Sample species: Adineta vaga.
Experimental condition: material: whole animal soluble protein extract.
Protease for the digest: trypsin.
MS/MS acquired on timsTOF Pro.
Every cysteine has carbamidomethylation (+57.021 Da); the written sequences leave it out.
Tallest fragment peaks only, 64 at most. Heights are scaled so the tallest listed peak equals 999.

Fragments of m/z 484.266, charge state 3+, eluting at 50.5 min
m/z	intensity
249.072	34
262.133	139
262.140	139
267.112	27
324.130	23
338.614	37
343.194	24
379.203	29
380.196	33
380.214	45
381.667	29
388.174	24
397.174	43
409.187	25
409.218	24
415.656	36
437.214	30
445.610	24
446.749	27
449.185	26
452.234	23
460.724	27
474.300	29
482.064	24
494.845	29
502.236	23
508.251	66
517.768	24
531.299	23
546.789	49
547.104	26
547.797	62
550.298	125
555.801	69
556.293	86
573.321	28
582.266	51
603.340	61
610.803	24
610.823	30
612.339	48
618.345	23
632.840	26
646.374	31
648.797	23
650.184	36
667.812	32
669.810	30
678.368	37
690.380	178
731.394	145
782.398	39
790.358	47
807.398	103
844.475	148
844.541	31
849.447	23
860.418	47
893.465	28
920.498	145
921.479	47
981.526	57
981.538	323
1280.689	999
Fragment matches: 262.140 is y2 | 343.194 is y3-H2O | 380.196 is int. EHI | 474.300 is y4 | 508.251 is int. EHIQ | 546.789 is y9-H2O²⁺ | 555.801 is y9²⁺ | 603.340 is y5 | 690.380 is y12²⁺ | 731.394 is y6 | 844.475 is y7 | 981.538 is y8
Top candidate: AIGVEHIQELVDK (prob. 99%)
Mods: none; Share of listed intensity explained: 29%; Backbone bonds with an ion: 8 of 12; Observed mass: 1449.776 Da